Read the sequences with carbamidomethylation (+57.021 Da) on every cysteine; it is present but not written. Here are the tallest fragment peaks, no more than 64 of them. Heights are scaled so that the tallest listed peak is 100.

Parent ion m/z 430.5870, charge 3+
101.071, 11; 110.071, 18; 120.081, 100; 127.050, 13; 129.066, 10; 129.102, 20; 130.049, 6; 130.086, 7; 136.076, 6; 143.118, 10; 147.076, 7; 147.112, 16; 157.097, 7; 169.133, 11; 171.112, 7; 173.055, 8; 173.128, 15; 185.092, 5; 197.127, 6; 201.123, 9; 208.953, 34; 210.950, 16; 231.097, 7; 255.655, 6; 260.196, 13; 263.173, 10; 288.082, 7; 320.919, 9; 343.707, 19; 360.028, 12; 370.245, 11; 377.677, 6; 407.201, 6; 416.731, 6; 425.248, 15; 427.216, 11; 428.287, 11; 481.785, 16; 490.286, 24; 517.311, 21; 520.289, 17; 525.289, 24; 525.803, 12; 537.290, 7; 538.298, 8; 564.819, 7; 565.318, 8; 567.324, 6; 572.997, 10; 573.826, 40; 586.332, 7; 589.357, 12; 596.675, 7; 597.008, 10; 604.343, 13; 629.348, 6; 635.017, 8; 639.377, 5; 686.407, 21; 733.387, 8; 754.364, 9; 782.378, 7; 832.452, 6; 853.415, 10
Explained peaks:
y1 +K 147.112
y2 +L 260.196
y4 +TE 490.286
y5 +V 589.357
y6 +P 686.407
y6^2 343.707
b4 370.245
b5 +F 517.311
b6 +S 604.343
y1-H2O 129.102
y1-NH3 130.086
b6-H2O 586.332
PVTE internal 427.216
immonium F 120.081
Peptide: KAVAFSPVTELK, confident, 99%
Modified residues: none
Monoisotopic mass: 1288.7391 Da
Precursor error: +0.1 ppm
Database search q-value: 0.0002
Species: Homo sapiens
Observed mass: 1288.739 Da

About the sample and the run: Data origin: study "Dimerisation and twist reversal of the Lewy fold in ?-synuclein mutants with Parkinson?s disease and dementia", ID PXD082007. Sample source (organism): Homo sapiens. The sample: material: brain; extract: sarkosyl-insoluble fraction; method: label-free LC-MS/MS, Q Exactive Plus. Cleavage enzyme: trypsin. Tandem mass spectra were obtained by HCD.